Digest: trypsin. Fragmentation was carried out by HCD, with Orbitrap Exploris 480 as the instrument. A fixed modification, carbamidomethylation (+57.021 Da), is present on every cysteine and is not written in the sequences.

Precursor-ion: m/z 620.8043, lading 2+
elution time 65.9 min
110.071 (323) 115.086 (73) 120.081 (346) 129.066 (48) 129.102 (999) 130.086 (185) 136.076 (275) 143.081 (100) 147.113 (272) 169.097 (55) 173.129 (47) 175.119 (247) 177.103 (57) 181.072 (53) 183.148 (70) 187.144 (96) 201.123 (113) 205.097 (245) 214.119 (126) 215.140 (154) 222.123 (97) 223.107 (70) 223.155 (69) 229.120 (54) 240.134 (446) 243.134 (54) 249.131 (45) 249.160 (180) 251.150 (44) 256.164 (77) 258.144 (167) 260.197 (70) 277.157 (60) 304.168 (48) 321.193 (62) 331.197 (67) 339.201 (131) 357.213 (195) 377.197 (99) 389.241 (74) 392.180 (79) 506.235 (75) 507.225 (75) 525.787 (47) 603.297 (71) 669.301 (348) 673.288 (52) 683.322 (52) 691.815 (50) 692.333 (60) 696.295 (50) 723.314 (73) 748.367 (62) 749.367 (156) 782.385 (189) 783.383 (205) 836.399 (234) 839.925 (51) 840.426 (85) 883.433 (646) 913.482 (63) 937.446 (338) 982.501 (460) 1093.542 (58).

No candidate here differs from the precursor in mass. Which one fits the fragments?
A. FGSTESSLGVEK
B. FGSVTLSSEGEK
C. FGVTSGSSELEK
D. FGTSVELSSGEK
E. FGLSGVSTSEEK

Answer: C

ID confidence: near certain
Matched peaks: imm(F) = 120.081 | y1-H2O = 129.102 | y1-NH3 = 130.086 | y1 = 147.113 | a2 = 177.103 | b2 = 205.097 | y2-H2O = 258.144 | b3 = 304.168 | y3 = 389.241 | y7 = 749.367 | y8 = 836.399 | y9 = 937.446 | y11 = 1093.542